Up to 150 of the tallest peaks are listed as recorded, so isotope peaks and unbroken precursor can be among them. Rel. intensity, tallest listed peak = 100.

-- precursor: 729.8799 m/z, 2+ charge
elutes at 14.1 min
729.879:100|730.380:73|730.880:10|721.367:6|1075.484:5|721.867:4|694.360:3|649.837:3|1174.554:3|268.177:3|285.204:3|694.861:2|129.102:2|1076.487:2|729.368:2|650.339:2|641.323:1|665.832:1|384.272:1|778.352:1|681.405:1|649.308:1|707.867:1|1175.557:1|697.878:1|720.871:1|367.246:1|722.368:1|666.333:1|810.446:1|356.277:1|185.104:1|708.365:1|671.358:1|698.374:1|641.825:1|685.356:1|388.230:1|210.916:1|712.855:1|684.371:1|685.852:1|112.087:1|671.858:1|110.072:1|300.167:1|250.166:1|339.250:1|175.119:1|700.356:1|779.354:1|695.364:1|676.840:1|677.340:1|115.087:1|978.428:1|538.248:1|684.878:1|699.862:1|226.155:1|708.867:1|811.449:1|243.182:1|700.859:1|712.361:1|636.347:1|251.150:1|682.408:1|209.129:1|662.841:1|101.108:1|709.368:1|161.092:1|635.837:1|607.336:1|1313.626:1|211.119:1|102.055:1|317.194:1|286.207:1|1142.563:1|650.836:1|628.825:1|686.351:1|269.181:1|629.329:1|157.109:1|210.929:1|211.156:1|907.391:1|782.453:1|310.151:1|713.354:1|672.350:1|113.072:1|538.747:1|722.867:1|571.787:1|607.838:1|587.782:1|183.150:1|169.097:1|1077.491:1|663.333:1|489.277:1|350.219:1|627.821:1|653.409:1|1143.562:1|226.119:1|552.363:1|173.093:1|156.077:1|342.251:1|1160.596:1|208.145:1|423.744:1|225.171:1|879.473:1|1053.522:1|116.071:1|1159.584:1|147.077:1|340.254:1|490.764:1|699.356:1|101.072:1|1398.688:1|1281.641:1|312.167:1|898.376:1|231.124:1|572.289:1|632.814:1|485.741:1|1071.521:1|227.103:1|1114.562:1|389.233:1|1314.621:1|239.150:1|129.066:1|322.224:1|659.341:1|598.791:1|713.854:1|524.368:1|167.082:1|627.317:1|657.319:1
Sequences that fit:
#1 KRVPAEEC(+57.02)TARAA | confident
Elemental formula: C59H103N21O20S
Calculated monoisotopic mass: 1457.7409 Da
Precursor error: +3.0 ppm
Cleavages seen: 12 of 12
Residues whose order the peaks leave open: none
What each peak is:
a_1	101.108
E immonium	102.055
R-NH3 immonium	112.087
y_2	161.092
int PA	169.097
int TA	173.093
b_2-NH3	268.177
b_2-NH3 iso1	269.181
b_2	285.204
b_2 iso1	286.207
y_3-NH3	300.167
y_3	317.194
a_3	356.277
b_3-NH3	367.246
b_3	384.272
y_4	388.230
y_4 iso1	389.233
b_8++	485.741
y_5	489.277
a_5	524.368
y_10++	538.248
y_10++ iso1	538.747
b_5	552.363
b_10++	571.787
b_10++ iso1	572.289
y_11++	587.782
b_11-NH3++	641.323
b_11-NH3++ iso1	641.825
y_6	649.308
b_11++	649.837
b_11++ iso1	650.339
b_11++ iso2	650.836
a_6	653.409
y_12-NH3++	657.319
y_12++	665.832
y_12++ iso1	666.333
b_12-NH3++	676.840
b_12-NH3++ iso1	677.340
b_6	681.405
b_6 iso1	682.408
b_12++	685.356
b_12++ iso1	685.852
b_12++ iso2	686.351
precursor-H2O++	720.871
precursor-NH3++	721.367
precursor-NH3++ iso1	721.867
precursor-NH3++ iso2	722.368
precursor-NH3++ iso3	722.867
precursor++	729.879
precursor++ iso1	730.380
precursor++ iso2	730.880
y_7	778.352
y_7 iso1	779.354
a_7	782.453
b_7	810.446
b_7 iso1	811.449
y_8	907.391
y_9	978.428
b_9-H2O	1053.522
b_9	1071.521
y_10	1075.484
y_10 iso1	1076.487
y_10 iso2	1077.491
a_10	1114.562
b_10	1142.563
b_10 iso1	1143.562
y_11	1174.554
y_11 iso1	1175.557
b_11-NH3	1281.641
y_12-NH3	1313.626
y_12-NH3 iso1	1314.621

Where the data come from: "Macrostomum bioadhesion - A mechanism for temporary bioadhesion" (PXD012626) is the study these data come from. The origin of the sample is Macrostomum lignano. Sample details: strain: DV1; material: tail tissue; extract: deglycosylated. The protease here was Lys-N. Tandem mass spectra were obtained on Q Exactive by means of HCD fragmentation.